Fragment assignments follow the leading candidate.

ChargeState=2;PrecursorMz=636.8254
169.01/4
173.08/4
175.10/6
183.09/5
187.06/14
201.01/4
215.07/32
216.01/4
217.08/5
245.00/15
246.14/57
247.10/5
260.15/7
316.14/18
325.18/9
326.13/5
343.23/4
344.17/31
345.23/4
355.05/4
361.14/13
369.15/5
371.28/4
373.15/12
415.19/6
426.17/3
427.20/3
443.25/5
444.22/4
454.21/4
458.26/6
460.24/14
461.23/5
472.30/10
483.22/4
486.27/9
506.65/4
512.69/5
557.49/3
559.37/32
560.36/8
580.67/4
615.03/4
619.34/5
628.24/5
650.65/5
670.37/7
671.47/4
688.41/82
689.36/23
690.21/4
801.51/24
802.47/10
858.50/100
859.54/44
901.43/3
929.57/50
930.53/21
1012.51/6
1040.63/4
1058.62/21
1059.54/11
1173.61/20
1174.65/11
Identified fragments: 858.50 = y8, 688.41 = y6, 246.14 = y2, 929.57 = y9, 859.54 = y8 M+1, 215.07 = b2, 559.37 = y5, 344.17 = b3, 801.51 = y7, 689.36 = y6 M+1, 1058.62 = y10, 930.53 = y9 M+1, 1173.61 = y11, 316.14 = a3, 460.24 = y4, 187.06 = a2, 361.14 = y3, 1174.65 = y11 M+1, 1059.54 = y10 M+1, 472.30 = b5, 802.47 = y7 M+1, 560.36 = y5 M+1, 670.37 = y6-H2O, 415.19 = b4, 175.10 = y1, 443.25 = y4-NH3, 461.23 = y4 M+1, 1040.63 = y10-H2O, 343.23 = y3-H2O, 671.47 = y6-H2O M+1, 454.21 = b5-H2O
Peptide candidates:
  VDEAGIEVVDAR 99%
Modified residues: none
Elemental formula: C53H89N15O21
Calculated monoisotopic mass: 1271.6357 Da
Precursor mass error: +0.4 ppm
Share of listed intensity explained: 80%
Bond coverage: 11 of 11
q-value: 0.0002
Observed mass: 1271.636 Da

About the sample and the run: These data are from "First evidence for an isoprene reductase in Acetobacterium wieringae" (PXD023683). Experimental condition: organism: enrichment culture (Acetobacterium wieringae and Comamonas sp.); material: cells; medium: H2/bicarbonate minimal medium; treatment: no isoprene; time: 10 days. Proteolytic enzyme: trypsin. Fragmentation was carried out by HCD, with Orbitrap Fusion Lumos as the instrument. Fragment tolerance: 0.5 m/z.